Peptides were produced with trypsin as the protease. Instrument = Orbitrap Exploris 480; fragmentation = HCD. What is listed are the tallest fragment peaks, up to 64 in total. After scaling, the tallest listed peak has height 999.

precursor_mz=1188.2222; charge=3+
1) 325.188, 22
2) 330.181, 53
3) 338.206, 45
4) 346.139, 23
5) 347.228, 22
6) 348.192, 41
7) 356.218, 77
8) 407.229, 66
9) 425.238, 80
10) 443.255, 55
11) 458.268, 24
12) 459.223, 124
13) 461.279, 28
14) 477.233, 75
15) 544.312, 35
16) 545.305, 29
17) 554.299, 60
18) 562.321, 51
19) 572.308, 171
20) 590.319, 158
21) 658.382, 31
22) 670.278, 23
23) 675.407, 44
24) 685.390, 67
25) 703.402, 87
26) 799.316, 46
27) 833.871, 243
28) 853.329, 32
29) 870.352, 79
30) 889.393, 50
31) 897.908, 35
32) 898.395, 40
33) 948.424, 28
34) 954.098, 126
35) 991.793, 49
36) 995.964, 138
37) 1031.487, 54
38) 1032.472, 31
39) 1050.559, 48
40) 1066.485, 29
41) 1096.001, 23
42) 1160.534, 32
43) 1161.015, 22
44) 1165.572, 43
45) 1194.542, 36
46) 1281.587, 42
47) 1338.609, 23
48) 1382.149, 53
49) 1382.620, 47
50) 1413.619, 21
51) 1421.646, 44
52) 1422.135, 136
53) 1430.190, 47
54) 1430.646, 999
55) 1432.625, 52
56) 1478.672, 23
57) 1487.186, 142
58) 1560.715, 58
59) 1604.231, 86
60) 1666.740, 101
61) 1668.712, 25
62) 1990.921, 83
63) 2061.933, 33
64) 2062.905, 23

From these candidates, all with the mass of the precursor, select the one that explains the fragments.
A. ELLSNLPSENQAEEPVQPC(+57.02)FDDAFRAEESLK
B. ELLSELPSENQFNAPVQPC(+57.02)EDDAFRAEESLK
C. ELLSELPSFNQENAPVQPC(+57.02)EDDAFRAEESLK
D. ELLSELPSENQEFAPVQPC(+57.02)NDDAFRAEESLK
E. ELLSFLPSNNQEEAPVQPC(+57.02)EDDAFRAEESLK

Candidate E. Ion matches (b and y): 7 for A, 15 for B, 15 for C, 8 for D and 22 for E.

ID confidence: 99%
Interpreted peaks: y25 2+ (1430.646), y14 2+ (833.871), b5-H2O (572.308), b5 (590.319), y26 2+ (1487.186), y17 2+ (995.964), y25-NH3 2+ (1422.135), y14 (1666.740), b6 (703.402), y28 2+ (1604.231), y17 (1990.921), b4-H2O (425.238), b3 (356.218), b6-H2O (685.390), y27 2+ (1560.715), b4 (443.255), y18 2+ (1031.487), internal-LSF-H2O (330.181), a5 (562.321), y15-NH3 2+ (889.393), y9 (1050.559), b3-H2O (338.206), y25-H2O 2+ (1421.646), a6 (675.407), y10 (1165.572), y22 2+ (1281.587), internal-LSF (348.192), y15 2+ (897.908), y18 (2061.933), y20 2+ (1160.534), internal-LLSF (461.279), y4-H2O (458.268), y23 2+ (1338.609), internal-PSNNQE (670.278), y26-NH3 2+ (1478.672), y19 2+ (1096.001), internal-PVQ (325.188), y3 (347.228)